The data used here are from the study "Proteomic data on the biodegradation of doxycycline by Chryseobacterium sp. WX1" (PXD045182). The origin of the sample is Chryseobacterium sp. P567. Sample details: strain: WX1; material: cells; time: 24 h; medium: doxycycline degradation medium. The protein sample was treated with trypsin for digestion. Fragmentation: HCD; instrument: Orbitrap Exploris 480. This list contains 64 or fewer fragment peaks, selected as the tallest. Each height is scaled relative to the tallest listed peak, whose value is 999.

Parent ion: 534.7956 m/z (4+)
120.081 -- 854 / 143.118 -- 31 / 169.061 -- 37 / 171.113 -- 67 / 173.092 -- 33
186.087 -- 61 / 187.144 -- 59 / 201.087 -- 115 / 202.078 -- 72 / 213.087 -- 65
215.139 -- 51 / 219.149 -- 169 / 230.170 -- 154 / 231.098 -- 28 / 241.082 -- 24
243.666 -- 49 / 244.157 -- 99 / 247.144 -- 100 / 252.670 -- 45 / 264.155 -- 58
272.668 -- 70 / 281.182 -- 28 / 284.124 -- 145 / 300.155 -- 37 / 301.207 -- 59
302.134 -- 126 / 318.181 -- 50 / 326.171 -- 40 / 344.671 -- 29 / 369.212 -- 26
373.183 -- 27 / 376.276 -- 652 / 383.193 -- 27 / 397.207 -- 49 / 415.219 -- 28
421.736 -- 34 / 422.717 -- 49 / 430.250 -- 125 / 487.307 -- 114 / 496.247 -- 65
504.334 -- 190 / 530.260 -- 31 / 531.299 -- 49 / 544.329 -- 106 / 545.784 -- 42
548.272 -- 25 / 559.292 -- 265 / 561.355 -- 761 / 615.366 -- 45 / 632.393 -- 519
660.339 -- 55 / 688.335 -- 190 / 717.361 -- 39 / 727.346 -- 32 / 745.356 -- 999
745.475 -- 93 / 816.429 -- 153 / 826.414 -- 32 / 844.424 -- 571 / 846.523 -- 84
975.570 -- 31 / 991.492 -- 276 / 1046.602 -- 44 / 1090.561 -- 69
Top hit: [TMT6plex]-AEEEGVFVAETLAGQK[TMT6plex]
Match confidence: firm, 99%
Other contenders: -
Theoretical neutral mass: 2135.1516 Da
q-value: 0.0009
Order taken from the database: none
Peak annotations:
ion	m/z
y1	376.276
y2	504.334
y2++	252.670
y3	561.355
y3++	281.182
y4	632.393
y5	745.475
y6	846.523
y7	975.570
y8	1046.602
b1	301.207
b2	430.250
b3	559.292
b4	688.335
b5	745.356
b6	844.424
b7	991.492
b8	1090.561
y2-NH3	487.307
y2-NH3++	244.157
y3-NH3	544.329
y3-NH3++	272.668
y4-NH3	615.366
b5-H2O	727.346
b6-H2O	826.414
a3	531.299
a4	660.339
a5	717.361
a6	816.429
int VA-CO	143.118
int VA	171.113
int AE-CO	173.092
int GQ	186.087
int TL-CO	187.144
int AE	201.087
int ET-H2O	213.087
int TL	215.139
int VF-CO	219.149
int ET	231.098
int VF	247.144
int AET-H2O	284.124
int VAE	300.155
int AET	302.134
int FVA	318.181
int AETL	415.219
imm(F)	120.081
cleaved tag	230.170